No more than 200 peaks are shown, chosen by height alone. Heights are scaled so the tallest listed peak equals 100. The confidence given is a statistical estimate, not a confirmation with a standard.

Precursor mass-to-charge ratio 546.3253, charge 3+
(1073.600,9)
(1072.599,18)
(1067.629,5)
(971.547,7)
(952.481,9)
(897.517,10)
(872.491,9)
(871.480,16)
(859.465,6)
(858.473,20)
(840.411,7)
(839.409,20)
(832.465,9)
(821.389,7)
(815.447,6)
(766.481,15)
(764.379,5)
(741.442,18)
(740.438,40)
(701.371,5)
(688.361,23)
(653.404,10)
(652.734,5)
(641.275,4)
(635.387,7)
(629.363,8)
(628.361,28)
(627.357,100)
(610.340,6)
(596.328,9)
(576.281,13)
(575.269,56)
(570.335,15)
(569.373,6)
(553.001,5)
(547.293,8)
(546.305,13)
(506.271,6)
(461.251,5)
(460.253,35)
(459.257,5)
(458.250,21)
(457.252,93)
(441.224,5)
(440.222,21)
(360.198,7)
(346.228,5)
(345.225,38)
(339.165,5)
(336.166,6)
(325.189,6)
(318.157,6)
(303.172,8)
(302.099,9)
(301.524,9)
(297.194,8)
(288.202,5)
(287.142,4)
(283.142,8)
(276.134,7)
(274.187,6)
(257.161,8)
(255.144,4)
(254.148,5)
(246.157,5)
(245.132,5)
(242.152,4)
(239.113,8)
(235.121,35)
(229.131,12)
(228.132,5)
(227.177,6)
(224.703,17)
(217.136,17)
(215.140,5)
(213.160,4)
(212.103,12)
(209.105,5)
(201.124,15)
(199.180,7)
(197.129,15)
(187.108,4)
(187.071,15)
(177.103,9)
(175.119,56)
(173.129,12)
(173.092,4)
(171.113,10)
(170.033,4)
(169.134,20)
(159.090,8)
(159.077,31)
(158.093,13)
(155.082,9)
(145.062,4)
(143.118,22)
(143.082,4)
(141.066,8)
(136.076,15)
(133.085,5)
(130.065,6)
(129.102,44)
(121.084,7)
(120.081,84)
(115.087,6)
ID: LKAGPVSIMLGLPNAR
Reliability: 98%
Formula: C73H129N21O19S
Monoisotopic mass: 1635.9494 Da
Precursor error: +2.8 ppm
Bond coverage: 9 of 15
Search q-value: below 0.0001
Observed mass: 1635.954 Da
Order not fixed by the main ion series: L1-S7
Assigned peaks:
m/z 158.093: y1-NH3
m/z 175.119: y1
m/z 229.131: y4++
m/z 246.157: y2
m/z 254.148: internal-GPV
m/z 257.161: internal-KAG
m/z 283.142: internal-PNA
m/z 325.189: internal-LPN
m/z 360.198: y3
m/z 440.222: y4-NH3
m/z 441.224: y4-NH3 13C
m/z 457.252: y4
m/z 458.250: y4 13C
m/z 459.257: y4 13C2
m/z 570.335: y5
m/z 627.357: y6
m/z 628.361: y6 13C
m/z 629.363: y6 13C2
m/z 635.387: b7-H2O
m/z 653.404: b7
m/z 740.438: y7
m/z 741.442: y7 13C
m/z 766.481: b8
m/z 871.480: y8
m/z 872.491: y8 13C
m/z 897.517: b9
m/z 1067.629: b11
Looks chimeric with: DAFPHTIGLLDDAVR, charge 3, m/z 547.29; its peaks: b2 187.071, y2 274.187, y3 345.225, y4 460.253, y6 688.361, b8 839.409, y8 858.473, y9 971.547, y10 1072.599

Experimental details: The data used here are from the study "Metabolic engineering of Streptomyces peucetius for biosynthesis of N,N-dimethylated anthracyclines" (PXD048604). The sample analysed here came from Streptomyces peucetius subsp. caesius. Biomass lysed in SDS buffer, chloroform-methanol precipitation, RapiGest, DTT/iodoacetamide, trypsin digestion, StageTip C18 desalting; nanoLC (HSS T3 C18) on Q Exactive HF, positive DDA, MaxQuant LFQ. The protein sample was treated with trypsin for digestion. The instrument was Q Exactive HF, and the fragmentation method was HCD.